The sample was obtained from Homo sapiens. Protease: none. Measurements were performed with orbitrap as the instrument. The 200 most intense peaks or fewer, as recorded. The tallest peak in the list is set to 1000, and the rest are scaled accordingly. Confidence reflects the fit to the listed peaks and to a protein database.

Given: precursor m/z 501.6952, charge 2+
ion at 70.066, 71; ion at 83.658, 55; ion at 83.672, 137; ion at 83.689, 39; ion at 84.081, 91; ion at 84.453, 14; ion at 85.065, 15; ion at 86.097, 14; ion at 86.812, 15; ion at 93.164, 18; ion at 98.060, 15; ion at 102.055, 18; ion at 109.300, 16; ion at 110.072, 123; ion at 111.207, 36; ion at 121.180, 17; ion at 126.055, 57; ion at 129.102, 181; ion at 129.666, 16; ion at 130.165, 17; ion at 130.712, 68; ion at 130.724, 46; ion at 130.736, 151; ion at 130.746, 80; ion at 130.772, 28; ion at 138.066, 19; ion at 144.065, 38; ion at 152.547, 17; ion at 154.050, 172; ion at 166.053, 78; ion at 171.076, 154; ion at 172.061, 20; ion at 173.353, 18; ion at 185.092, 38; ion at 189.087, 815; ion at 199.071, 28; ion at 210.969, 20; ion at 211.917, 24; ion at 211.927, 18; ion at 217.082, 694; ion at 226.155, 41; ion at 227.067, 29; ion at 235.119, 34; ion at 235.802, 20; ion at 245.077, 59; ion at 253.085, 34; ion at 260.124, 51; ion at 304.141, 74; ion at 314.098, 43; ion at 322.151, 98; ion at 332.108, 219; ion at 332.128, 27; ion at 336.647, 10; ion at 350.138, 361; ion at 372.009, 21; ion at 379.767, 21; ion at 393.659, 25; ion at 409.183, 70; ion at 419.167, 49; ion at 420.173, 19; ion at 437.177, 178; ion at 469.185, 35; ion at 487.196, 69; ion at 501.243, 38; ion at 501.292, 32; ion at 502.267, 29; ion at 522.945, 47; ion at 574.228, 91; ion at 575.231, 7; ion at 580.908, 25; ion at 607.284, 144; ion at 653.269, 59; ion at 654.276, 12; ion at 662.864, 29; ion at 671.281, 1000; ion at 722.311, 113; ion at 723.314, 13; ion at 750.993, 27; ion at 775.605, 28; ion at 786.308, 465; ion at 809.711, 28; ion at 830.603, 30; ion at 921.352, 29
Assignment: SEDPSHPSM[Oxidation]
Reliability: secure, 99%
Mods: oxidation on M9; Monoisotopic mass: 1001.3760 Da; Backbone bonds with an ion: 7 of 8; Protein match: Chromodomain-helicase-DNA-binding protein 4 (CHD4, Q14839); Position in protein: 1808-1816; Species: Homo sapiens; Precursor neutral mass: 1001.376 Da; Residues the ladder does not order: S1-E2
Explained peaks:
671.281,y6
189.087,a2
217.082,b2
786.308,y7
350.138,y3
332.108,b3
437.177,internal DPSH
607.284,y6-CH4SO
110.072,imm(H)
722.311,y7-CH4SO
322.151,internal PSH
574.228,y5
166.053,y1
304.141,internal PSH-H2O
70.066,imm(P)
409.183,internal SHPS
487.196,y4
653.269,y6-H2O
245.077,internal ED
419.167,b8^2
314.098,b3-H2O
185.092,internal PS
469.185,y4-H2O
253.085,y2
235.119,internal HP
227.067,internal ED-H2O
199.071,b2-H2O
332.128,y3-H2O
393.659,y7^2
102.055,imm(E)
723.314,y7-CH4SO isotope
654.276,y6-H2O isotope
575.231,y5 isotope